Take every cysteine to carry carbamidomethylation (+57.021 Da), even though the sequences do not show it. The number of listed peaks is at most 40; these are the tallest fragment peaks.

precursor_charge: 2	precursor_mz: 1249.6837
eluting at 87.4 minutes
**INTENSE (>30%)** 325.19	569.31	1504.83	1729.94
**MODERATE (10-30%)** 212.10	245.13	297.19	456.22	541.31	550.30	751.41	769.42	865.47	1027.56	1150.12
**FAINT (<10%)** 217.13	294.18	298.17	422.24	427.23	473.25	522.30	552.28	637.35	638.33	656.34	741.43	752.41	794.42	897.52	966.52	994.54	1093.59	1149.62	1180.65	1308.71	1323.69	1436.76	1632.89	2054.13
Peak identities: 294.18 -> y_2, 637.35 -> y_5, 966.52 -> y_8, 1180.65 -> y_10, 1308.71 -> y_12, 1504.83 -> y_14, 1632.89 -> y_16, 1729.94 -> y_17, 865.47 -> y_17++, 2054.13 -> y_20, 1027.56 -> y_20++, 1149.62 -> y_22++, 298.17 -> b_3, 656.34 -> b_6, 769.42 -> b_7, 994.54 -> b_10, 427.23 -> b_4-H2O, 638.33 -> b_6-H2O, 751.41 -> b_7-H2O, 741.43 -> a_7, 212.10 -> internal PN, 217.13 -> internal PF-CO, 245.13 -> internal PF, 325.19 -> internal PNI, 422.24 -> internal PNIP, 456.22 -> internal PFPN, 550.30 -> internal PNIPGA, 569.31 -> internal PFPNI, 752.41 -> b_7-H2O 13C, 1150.12 -> y_22++ 13C
Leading candidate: SLPFPNIPGAPVGATLSEITELFK, 0.99
Modified residues: none | Share of listed intensity explained: 88% | Bonds covered: 12 of 23 | Source protein: Uncharacterized protein (GPY51_18325, A0A6L9JPH8) | Location: 224-247 | Species: Photorhabdus laumondii | Measured neutral mass: 2497.353 Da | Specificity: one end was not made by the enzyme | Residues the ladder does not order: S1-L2, P5-N6, G9-A10, P11-V12, G13-A14, T15-L16, S17-I19, T20-L22, F23-K24

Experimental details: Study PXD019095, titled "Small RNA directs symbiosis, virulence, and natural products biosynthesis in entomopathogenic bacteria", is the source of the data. Origin (species): Photorhabdus laumondii. Protease used: trypsin. The instrument was Q Exactive.